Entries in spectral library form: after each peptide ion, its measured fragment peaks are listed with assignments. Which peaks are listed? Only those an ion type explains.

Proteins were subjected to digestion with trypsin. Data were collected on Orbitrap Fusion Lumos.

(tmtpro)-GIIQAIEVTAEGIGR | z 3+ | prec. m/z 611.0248
362.235 13 b(1)
402.245 41 y(4)
447.325 16 a(2)
475.318 93 b(2)
531.287 23 y(5)
588.402 100 b(3)
602.323 44 y(6)
703.371 77 y(7)
716.459 64 b(4)
787.498 93 b(5)
802.438 48 y(8)
900.582 11 b(6)
913.473 13 y(9)-H2O
931.479 66 y(9)
1044.569 23 y(10)
1115.601 11 y(11)
ID confidence: 99%

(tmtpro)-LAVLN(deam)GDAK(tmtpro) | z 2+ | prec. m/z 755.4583
305.214 40 intact tag
390.303 37 a(1)
418.296 68 b(1)
451.320 62 y(1)
489.334 88 b(2)
522.358 73 y(2)
588.403 100 b(3)
694.405 99 y(4)
701.487 70 b(4)
809.428 91 y(5)
816.512 66 b(5)
922.514 50 y(6)
988.562 40 b(7)
1021.587 26 y(7)
ID confidence: 99%

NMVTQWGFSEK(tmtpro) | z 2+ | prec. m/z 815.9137
218.095 29 a(2)
246.090 41 b(2)
305.214 34 intact tag
345.159 36 b(3)
428.195 9 b(4)-H2O
451.319 100 y(1)
580.362 24 y(2)
667.394 50 y(3)
871.482 78 y(5)
1057.561 44 y(6)
1168.597 10 y(7)-NH3
1286.668 12 y(8)
ID confidence: 99%

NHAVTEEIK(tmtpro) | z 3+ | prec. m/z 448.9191
252.110 18 b(2)
305.214 76 intact tag
323.146 33 b(3)
422.215 19 b(4)
451.320 100 y(1)
564.403 22 y(2)
652.305 13 b(6)
781.349 10 b(7)
ID confidence: 99%